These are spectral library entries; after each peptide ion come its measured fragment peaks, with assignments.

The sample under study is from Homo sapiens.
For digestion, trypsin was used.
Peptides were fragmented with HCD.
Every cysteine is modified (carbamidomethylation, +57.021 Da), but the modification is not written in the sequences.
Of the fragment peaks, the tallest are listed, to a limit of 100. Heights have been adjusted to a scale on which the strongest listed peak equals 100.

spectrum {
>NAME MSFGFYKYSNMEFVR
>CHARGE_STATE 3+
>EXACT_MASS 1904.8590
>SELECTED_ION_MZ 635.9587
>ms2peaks
* 110.0722; 12.60
* 120.0813; 76.32 <imm. F>
* 120.0892; 3.48
* 129.1028; 99.61
* 129.1120; 5.11 <imm. R>
* 133.0858; 2.92
* 136.0761; 100.00 <imm. Y>
* 143.1186; 3.23
* 146.0626; 3.65
* 147.1131; 5.45
* 159.0770; 4.10
* 171.1127; 3.92
* 171.1492; 16.69
* 173.1288; 14.18
* 175.1194; 32.40 <y(1)+>
* 177.1025; 3.61
* 187.0723; 3.14
* 189.0704; 3.32
* 189.0864; 3.12
* 191.0847; 2.99 <a(2)+>
* 199.1451; 11.69
* 200.1398; 3.27
* 201.1241; 11.98
* 215.1398; 3.36
* 217.0645; 5.70
* 217.0824; 3.71
* 219.1143; 3.11
* 219.1497; 11.47
* 228.1349; 3.06
* 235.1080; 5.43
* 242.1499; 2.93
* 244.0929; 5.00
* 245.1294; 4.43
* 247.1456; 5.94
* 251.1030; 3.14
* 263.1398; 11.07
* 274.1855; 3.85 <y(2)+>
* 277.1189; 3.96
* 282.1830; 4.72
* 283.1422; 5.72
* 290.1165; 4.13
* 292.1319; 3.91 <int SFG>
* 292.1660; 17.52
* 300.1945; 3.00
* 316.1671; 5.19
* 318.0910; 3.23
* 327.1326; 4.10
* 355.2099; 12.78
* 376.1717; 3.73
* 381.2481; 4.38
* 390.2690; 2.80
* 393.1252; 20.35
* 421.1530; 3.97
* 421.2563; 23.62 <y(3)+>
* 447.1299; 5.86
* 457.2856; 3.81
* 490.0950; 12.02
* 497.7333; 5.26
* 502.7218; 17.38
* 511.7278; 19.87
* 514.3026; 11.52
* 528.3295; 6.63
* 532.2852; 3.51 <y(4)-H2O+>
* 540.2194; 5.61
* 549.2871; 6.29
* 550.2958; 34.42 <y(4)+>
* 555.2404; 3.94
* 568.2258; 35.33
* 587.2913; 5.91 <y(9)++>
* 615.3495; 5.37
* 644.3600; 3.38
* 659.3102; 3.81
* 668.8251; 4.64 <y(10)++>
* 681.3368; 21.84 <y(5)+>
* 703.2919; 25.81
* 710.7088; 3.84
* 712.3574; 15.95
* 713.3363; 5.19
* 731.2884; 50.34
* 748.3143; 20.79
* 750.3058; 3.77
* 757.3991; 22.31
* 770.8695; 6.16 <y(12)++>
* 778.3529; 4.20 <y(6)-NH3+>
* 795.3888; 28.86 <y(6)+>
* 844.9000; 4.43
* 859.4154; 25.90
* 860.4078; 19.84
* 882.4141; 92.58 <y(7)+>
* 958.4854; 3.99
* 959.4898; 5.30
* 992.3141; 4.22
* 1009.5192; 4.66
* 1010.5189; 7.04
* 1028.4509; 4.34 <y(8)-NH3+>
* 1045.4792; 61.87 <y(8)+>
* 1109.4135; 4.34
* 1173.5985; 13.22
* 1819.9233; 4.13
* 1869.2502; 4.14
}
Confidence: probable

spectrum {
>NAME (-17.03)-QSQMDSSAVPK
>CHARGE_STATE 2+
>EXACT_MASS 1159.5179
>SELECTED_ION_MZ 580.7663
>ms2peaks
* 126.0550; 1.13
* 129.0660; 1.63
* 129.1023; 14.58 <y(1)-H2O+>
* 130.0865; 4.98 <y(1)-NH3+>
* 147.1127; 12.39 <y(1)+>
* 167.0816; 1.94
* 171.0769; 1.17 <a(2)+>
* 181.0607; 5.53 <b(2)-H2O+>
* 198.0878; 3.49
* 199.0712; 3.52 <b(2)+>
* 209.1282; 3.23
* 226.1550; 23.27 <y(2)-H2O+>
* 227.1386; 1.99 <y(2)-NH3+>
* 228.0986; 1.89
* 244.1655; 100.00 <y(2)+>
* 284.0094; 7.80
* 292.0926; 1.95
* 297.1191; 3.89
* 309.1191; 53.91 <b(3)-H2O+>
* 313.0244; 4.31
* 317.1822; 1.50
* 327.1297; 49.15 <b(3)+>
* 334.1068; 3.72 <int MDS>
* 343.1241; 4.53
* 343.2332; 6.20 <y(3)+>
* 357.0692; 1.42
* 358.0667; 1.12
* 358.1062; 1.87
* 361.1360; 2.06 <int DSSA>
* 365.1439; 3.12
* 366.1687; 1.54
* 375.1332; 1.27 <int QMD>
* 382.1713; 4.53
* 458.1688; 5.91 <b(4)+>
* 460.2054; 1.64
* 464.9592; 4.44
* 473.2285; 1.12
* 501.3031; 4.71 <y(5)+>
* 573.1965; 8.77 <b(5)+>
* 588.3362; 12.48 <y(6)+>
* 660.2307; 10.38 <b(6)+>
* 703.3620; 15.03 <y(7)+>
* 712.2385; 1.05
* 800.2894; 1.33 <b(8)-H2O+>
* 834.3998; 4.88 <y(8)+>
}
Confidence: confident